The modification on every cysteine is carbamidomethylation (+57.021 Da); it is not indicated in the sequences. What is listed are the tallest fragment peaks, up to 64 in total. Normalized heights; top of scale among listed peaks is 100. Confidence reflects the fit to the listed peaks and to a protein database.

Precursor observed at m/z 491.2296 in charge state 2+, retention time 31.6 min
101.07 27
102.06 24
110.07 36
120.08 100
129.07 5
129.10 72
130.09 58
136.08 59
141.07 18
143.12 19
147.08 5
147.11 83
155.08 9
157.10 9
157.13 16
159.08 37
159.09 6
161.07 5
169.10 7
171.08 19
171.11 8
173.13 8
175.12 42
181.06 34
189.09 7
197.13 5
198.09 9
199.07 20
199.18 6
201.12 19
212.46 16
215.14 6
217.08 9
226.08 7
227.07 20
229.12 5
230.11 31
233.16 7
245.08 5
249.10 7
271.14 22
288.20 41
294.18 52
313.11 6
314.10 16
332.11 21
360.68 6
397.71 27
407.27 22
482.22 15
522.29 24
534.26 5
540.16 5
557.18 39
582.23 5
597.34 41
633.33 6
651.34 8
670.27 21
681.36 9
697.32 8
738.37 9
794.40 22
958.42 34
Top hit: QDSEDLFK
Match confidence: almost certain
Not ruled out: none in contention
PTMs: none
Chemical formula: C42H64N10O17
Calculated monoisotopic mass: 980.4451 Da
Mass error: -0.5 ppm
Explained intensity: 47%
Bond coverage: 6 of 7
Protein: SUN domain-containing protein 2 (SUN2, Q9UH99)
Location: 368-375
Protein's organism: Homo sapiens
Precursor neutral mass: 980.445 Da
Cleavage: one end was not made by the enzyme
Assigned peaks: {"147.11": "y1", "294.18": "y2", "407.27": "y3", "522.29": "y4", "651.34": "y5", "738.37": "y6", "129.10": "y1-H2O", "130.09": "y1-NH3", "633.33": "y5-H2O", "360.68": "y6-H2O²⁺", "226.08": "b2-H2O", "227.07": "b2-NH3", "313.11": "b3-H2O", "314.10": "b3-NH3", "557.18": "b5-H2O", "670.27": "b6-H2O", "101.07": "a1", "482.22": "prec-H2O²⁺", "332.11": "int DSE", "102.06": "immonium E", "120.08": "immonium F"}

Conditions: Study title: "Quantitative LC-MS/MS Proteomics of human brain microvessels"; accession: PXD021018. Species of origin: Homo sapiens. The sample: material: brain microvessels; extract: tryptic peptides (FASP). Proteins were digested with trypsin. The mass spectrometer used was Q Exactive HF, with HCD as the fragmentation method.